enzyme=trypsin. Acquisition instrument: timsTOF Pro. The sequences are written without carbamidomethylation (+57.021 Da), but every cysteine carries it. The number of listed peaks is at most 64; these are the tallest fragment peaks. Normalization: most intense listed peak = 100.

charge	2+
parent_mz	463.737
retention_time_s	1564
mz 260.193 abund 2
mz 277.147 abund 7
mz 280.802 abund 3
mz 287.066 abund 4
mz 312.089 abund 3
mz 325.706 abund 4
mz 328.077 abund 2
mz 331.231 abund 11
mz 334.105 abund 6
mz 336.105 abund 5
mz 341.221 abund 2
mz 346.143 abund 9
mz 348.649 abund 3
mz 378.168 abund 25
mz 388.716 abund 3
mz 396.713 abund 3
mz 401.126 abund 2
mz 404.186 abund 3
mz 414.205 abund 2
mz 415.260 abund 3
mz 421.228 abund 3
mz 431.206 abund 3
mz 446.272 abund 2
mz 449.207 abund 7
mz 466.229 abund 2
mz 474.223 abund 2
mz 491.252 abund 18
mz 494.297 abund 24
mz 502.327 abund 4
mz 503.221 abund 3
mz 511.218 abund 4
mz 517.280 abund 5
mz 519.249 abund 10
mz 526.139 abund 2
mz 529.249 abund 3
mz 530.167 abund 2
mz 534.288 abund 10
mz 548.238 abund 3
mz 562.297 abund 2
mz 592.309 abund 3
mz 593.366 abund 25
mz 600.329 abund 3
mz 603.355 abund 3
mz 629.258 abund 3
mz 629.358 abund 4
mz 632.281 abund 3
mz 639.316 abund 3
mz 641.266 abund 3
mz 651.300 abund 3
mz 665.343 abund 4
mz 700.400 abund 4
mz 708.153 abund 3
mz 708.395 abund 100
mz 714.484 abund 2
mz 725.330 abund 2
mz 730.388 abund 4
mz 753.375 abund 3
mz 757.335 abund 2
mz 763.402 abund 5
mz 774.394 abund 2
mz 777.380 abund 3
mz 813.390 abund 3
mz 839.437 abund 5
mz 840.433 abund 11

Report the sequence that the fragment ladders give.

The neutral mass calculated from the precursor m/z 463.737 and charge 2+ is 925.459 Da.

The y ladder begins at 19.018 (water plus a proton) and is read from the C-terminus:
y? 331.231: +312.213 = maybe R + R
y? 494.297: +163.066 = Y
y? 593.366: +99.069 = V
y? 708.395: +115.029 = D
y? 839.437: +131.042 = M
Going from the last y ion to the whole peptide (MH+): 87.03 = S

These singly charged ions give only part of the sequence: SMDVY[312.213 Da].

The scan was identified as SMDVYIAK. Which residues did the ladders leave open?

- IAK: calculated 312.216, observed 312.213
Its calculated mass is 925.458 Da, and the precursor gives 925.459.

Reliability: secure, 99%
Peaks accounted for: 331.231 y3, 334.105 b3, 346.143 internal-MDV, 378.168 internal-DVY, 491.252 internal-DVYI, 494.297 y4, 593.366 y5, 708.395 y6, 839.437 y7